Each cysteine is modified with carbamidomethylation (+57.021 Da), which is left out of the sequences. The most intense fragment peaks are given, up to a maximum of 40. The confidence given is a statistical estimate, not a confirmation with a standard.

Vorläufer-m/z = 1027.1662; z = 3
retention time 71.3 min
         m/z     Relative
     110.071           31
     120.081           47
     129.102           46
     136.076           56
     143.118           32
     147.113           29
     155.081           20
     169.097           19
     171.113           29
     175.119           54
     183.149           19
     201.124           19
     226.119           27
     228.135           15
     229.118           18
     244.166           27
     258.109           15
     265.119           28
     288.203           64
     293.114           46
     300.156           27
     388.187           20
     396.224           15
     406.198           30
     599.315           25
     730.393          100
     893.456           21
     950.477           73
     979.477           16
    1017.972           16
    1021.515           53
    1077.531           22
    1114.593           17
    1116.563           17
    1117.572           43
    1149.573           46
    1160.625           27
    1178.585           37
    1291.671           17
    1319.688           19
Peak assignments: 136.076 Imm-Y | 143.118 internal-IG-CO | 169.097 internal-AP | 171.113 internal-IG | 175.119 y1 | 201.124 internal-DI-CO | 229.118 internal-DI | 265.119 a2 | 288.203 y2 | 293.114 b2 | 300.156 internal-GIE | 388.187 b3-H2O | 396.224 internal-PIGQ | 406.198 b3 | 730.393 y6 | 893.456 y7 | 950.477 y8 | 1021.515 y9 | 1149.573 y10 | 1319.688 y12
Rank 1: EYIAPIGQGIEEAM[Oxidation]QNGIQAGYPVMDIR
Probability correct: 90%
Next best: none
Modifications: oxidation on M14 | Elemental formula: C134H211N35O44S2 | Measured neutral mass: 3078.477 Da

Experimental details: Cleavage enzyme: trypsin. Fragment spectra were generated by HCD and measured on Orbitrap Exploris 480.